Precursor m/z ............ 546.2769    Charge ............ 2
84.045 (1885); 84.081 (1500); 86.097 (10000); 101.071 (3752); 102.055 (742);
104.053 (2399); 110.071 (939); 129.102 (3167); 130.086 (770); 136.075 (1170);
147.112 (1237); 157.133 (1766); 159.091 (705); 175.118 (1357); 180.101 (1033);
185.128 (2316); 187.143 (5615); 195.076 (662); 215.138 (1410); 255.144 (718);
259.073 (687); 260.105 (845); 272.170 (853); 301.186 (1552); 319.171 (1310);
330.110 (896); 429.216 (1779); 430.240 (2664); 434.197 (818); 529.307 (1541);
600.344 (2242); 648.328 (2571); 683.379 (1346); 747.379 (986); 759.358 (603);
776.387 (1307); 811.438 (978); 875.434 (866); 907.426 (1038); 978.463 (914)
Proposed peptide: IAMQTLDSGR
Certainty: 99%
Formula: C44H78N14O16S; Calculated monoisotopic mass: 1090.5441 Da; Precursor mass error: -4.4 ppm; Explained intensity: 46%; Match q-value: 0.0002; Source protein: Short-chain specific acyl-CoA dehydrogenase, mitochondrial (ACADS, A0A671XPE7); Location: 258-267; Protein's organism: Sparus aurata; Precursor neutral mass: 1090.539 Da; Residues the ladder does not order: T5-L6, S8-G9
Assignments:
ion	m/z
y1+	175.12
y3+	319.17
y4+	434.20
y6+	648.33
y7+	776.39
y8+	907.43
y9+	978.46
b2+	185.13
y7-NH3+	759.36
a2+	157.13
imm Q-NH3	84.05
imm L/I	86.10
imm Q	101.07
imm M	104.05

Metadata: The sample analysed here came from Sparus aurata. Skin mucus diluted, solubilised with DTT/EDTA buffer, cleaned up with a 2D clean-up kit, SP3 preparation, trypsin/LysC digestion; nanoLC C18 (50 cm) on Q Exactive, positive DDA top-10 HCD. Sample conditions: material: skin mucus; treatment: hypoxia. Enzyme: trypsin. MS instrument: Q Exactive.